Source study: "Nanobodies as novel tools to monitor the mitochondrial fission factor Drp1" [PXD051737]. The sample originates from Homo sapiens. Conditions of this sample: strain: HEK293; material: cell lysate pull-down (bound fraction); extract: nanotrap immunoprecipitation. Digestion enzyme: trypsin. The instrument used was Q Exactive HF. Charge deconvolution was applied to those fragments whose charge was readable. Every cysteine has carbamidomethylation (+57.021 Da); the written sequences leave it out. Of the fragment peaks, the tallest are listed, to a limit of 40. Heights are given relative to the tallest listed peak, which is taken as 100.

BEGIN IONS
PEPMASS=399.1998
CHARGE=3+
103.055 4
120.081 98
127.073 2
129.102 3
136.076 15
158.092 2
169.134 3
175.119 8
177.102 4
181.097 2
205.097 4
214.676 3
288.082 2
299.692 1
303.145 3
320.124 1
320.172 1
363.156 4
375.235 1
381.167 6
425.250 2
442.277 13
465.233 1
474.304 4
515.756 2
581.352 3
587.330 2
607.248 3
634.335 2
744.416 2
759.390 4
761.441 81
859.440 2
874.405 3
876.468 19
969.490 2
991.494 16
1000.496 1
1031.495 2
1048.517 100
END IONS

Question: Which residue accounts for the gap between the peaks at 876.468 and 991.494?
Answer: Peak-to-peak difference 115.026; matches aspartate (D), residue mass 115.027.

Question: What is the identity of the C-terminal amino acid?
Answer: Arginine, i.e. R.

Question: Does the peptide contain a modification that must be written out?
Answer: Negative.

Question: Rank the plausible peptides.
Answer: FGDDYRPGLR (99%)

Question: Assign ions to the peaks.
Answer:
Imm-F: 120.081
Imm-Y: 136.076
y1-NH3+: 158.092
y1+: 175.119
a2+: 177.102
b2+: 205.097
internal-GDD: 288.082
y5++: 299.692
b3+: 320.124
internal-YR: 320.172
y4-NH3+: 425.250
y4+: 442.277
y9-H2O++: 515.756
y5-NH3+: 581.352
y6-NH3+: 744.416
y6+: 761.441
y7-NH3+: 859.440
y7+: 876.468
y8+: 991.494
y9-NH3+: 1031.495
y9+: 1048.517

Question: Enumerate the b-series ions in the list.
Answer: b2 and b3.